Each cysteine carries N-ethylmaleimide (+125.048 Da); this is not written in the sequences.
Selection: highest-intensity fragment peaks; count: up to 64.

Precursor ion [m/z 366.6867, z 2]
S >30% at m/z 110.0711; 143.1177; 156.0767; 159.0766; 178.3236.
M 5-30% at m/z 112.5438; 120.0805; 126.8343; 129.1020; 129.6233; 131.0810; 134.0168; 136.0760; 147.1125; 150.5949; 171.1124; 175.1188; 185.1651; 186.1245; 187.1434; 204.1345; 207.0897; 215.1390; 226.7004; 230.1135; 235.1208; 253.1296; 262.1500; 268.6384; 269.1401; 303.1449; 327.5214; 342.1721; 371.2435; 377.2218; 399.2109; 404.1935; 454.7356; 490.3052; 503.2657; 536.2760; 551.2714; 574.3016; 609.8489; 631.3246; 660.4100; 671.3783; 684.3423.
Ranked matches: {"TGAVTFH": 0.99}
PTMs: none; Explained intensity: 39%; Bonds covered: 6 of 6; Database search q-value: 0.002; Residues the ladder does not order: none
Peak annotations: 156.0767: y1, 303.1449: y2, 404.1935: y3, 503.2657: y4, 574.3016: y5, 631.3246: y6, 159.0766: b2, 230.1135: b3, 131.0810: a2, 110.0711: imm H, 120.0805: imm F

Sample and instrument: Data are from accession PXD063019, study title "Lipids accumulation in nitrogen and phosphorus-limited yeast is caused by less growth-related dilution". Species listed for the study: Yarrowia lipolytica and Rhodotorula toruloides. Sample conditions: strain: IFO0880; material: cells; method: label-free data-dependent acquisition, Orbitrap Fusion Lumos. Proteins were digested with trypsin. Peptides were fragmented with HCD.